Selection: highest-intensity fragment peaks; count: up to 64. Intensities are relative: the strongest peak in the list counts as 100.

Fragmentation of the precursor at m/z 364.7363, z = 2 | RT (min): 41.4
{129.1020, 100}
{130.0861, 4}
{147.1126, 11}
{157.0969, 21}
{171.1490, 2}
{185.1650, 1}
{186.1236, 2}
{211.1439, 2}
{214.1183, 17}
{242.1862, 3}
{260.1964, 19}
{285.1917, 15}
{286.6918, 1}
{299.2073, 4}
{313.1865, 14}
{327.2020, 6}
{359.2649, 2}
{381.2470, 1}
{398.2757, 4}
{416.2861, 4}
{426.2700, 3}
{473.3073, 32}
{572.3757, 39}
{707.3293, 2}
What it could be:
#1 GVVGGVIK	99%
Modified residues: none | Share of listed intensity explained: 95%
Peak assignments:
{129.1020, 100} a2
{130.0861, 4} y1-NH3
{147.1126, 11} y1
{157.0969, 21} b2
{171.1490, 2} ?
{185.1650, 1} ?
{186.1236, 2} ?
{211.1439, 2} ?
{214.1183, 17} int(VGG)
{242.1862, 3} y2-H2O
{260.1964, 19} y2
{285.1917, 15} a4
{286.6918, 1} y6 2+
{299.2073, 4} ?
{313.1865, 14} b4
{327.2020, 6} int(GGVI)
{359.2649, 2} y3
{381.2470, 1} ?
{398.2757, 4} y4-H2O
{416.2861, 4} y4
{426.2700, 3} ?
{473.3073, 32} y5
{572.3757, 39} y6
{707.3293, 2} ?

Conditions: In terms of species, the sample is from Marchantia polymorpha. The proteins underwent trypsin digestion. Instrument: Orbitrap Exploris 480 (fragmentation by HCD).